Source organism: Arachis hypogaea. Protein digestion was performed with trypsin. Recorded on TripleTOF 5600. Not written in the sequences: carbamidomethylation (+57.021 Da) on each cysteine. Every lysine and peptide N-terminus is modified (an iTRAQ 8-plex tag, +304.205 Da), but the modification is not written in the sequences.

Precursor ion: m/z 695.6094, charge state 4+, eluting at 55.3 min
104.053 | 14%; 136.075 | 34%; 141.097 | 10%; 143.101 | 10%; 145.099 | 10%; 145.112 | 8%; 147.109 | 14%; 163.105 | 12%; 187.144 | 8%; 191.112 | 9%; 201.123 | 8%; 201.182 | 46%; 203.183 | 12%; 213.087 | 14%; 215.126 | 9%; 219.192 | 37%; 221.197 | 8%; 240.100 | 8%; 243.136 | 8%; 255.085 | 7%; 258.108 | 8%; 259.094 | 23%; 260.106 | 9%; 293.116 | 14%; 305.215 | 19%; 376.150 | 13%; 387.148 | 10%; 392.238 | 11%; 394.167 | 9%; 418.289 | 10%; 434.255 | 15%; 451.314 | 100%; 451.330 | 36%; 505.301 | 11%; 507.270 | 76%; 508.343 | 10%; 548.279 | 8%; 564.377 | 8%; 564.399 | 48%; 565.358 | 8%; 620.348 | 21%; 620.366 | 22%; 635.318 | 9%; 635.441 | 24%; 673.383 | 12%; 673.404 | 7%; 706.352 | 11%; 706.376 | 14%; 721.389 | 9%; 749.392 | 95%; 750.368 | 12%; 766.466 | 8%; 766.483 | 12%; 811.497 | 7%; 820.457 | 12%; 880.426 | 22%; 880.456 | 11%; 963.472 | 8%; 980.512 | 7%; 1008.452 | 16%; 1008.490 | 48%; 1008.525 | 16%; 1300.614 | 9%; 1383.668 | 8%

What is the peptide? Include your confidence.
- SDLEMQYETLQEELMALK (near certain)

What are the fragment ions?
451.31 y1, 749.39 b4, 507.27 b2, 564.40 y2, 1008.49 b6, 136.08 imm Y, 635.44 y3, 880.43 b5, 620.35 b3, 104.05 imm M, 766.48 y4, 392.24 b1, 387.15 int. QEE, 260.11 int. MQ, 1300.61 b8, 258.11 int. QE, 1383.67 b9-H2O

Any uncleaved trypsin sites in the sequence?
Missed cleavages: none.

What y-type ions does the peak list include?
y1, y2, y3 and y4.

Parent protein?
Keratin, type I cytoskeletal 9 (KRT9, P35527, Homo sapiens), residues 272 to 289.

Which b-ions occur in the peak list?
b1, b2, b3, b4, b5, b6 and b8.